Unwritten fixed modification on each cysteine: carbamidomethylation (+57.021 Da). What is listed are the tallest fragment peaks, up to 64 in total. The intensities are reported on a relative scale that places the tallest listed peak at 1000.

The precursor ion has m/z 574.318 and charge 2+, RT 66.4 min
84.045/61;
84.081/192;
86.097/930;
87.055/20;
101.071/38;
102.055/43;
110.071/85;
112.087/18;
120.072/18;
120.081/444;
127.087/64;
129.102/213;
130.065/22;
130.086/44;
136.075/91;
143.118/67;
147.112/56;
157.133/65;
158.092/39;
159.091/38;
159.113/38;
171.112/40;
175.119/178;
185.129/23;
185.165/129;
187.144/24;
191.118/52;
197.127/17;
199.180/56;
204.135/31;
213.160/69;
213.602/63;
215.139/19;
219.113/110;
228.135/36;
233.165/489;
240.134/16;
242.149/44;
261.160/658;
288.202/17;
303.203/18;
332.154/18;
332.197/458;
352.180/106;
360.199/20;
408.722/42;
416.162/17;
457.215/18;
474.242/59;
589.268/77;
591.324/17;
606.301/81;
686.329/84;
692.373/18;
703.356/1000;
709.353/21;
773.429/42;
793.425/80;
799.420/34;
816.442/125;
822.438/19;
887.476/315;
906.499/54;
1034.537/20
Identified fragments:
- y1, 175.119
- y2, 288.202
- y5, 606.301
- y6, 703.356
- y6^2, 352.180
- y7, 816.442
- y7^2, 408.722
- y8, 887.476
- y9, 1034.537
- b2, 261.160
- b3, 332.197
- y1-NH3, 158.092
- y5-NH3, 589.268
- y6-NH3, 686.329
- y7-NH3, 799.420
- a2, 233.165
- int. AL-CO, 157.133
- int. AL, 185.129
- int. TI-CO, 187.144
- int. FA-CO, 191.118
- int. TI-H2O, 197.127
- int. TI, 215.139
- int. FA, 219.113
- int. PGCT, 416.162
- imm(L/I), 86.097
- imm(R-NH3), 112.087
- imm(F), 120.081
Best candidate: LFALPGCTIR, very high, 99%
Modifications: only the fixed ones | Elemental formula: C52H86N14O13S | Share of listed intensity explained: 74% | Bond coverage: 7 of 9 | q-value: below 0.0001

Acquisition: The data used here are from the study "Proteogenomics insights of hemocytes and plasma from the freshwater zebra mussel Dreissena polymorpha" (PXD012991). The origin of the sample is Dreissena polymorpha. The peptides result from digestion with trypsin. Instrument for these spectra: Q Exactive.